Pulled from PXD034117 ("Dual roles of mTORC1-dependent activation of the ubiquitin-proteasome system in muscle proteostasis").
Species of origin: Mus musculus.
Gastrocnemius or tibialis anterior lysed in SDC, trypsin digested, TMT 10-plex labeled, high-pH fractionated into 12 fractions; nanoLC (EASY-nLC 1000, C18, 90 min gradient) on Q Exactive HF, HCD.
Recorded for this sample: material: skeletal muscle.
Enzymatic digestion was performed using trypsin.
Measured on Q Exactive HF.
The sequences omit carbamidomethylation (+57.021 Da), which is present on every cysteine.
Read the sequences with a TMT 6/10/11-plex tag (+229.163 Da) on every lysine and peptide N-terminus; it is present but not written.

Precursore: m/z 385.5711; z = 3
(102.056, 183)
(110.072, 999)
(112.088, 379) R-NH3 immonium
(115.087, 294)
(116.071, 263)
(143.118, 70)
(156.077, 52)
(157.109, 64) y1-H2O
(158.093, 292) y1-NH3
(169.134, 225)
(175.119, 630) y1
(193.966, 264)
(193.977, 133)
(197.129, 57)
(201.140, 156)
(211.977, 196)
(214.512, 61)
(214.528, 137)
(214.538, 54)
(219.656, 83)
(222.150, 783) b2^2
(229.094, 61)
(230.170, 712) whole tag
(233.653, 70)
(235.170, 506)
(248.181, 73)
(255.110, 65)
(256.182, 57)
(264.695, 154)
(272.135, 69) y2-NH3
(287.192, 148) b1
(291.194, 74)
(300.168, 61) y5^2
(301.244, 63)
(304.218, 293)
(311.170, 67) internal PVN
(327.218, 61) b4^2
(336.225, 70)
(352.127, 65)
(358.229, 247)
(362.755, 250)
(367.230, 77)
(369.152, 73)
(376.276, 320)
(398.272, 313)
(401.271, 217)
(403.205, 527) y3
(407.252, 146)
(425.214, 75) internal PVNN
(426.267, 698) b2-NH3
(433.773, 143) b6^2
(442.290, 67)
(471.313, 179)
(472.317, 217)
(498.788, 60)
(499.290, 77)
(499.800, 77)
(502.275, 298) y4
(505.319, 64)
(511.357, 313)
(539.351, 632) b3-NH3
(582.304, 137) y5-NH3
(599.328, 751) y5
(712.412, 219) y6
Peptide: GRIPVNNR, probability 0.99
Molecular formula: C46[13C]4H88N17[15N]O13 | Calculated mass: 1153.6883 Da | Mass error: +2.8 ppm | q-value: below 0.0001 | Measured neutral mass: 1153.691 Da | Order taken from the database: none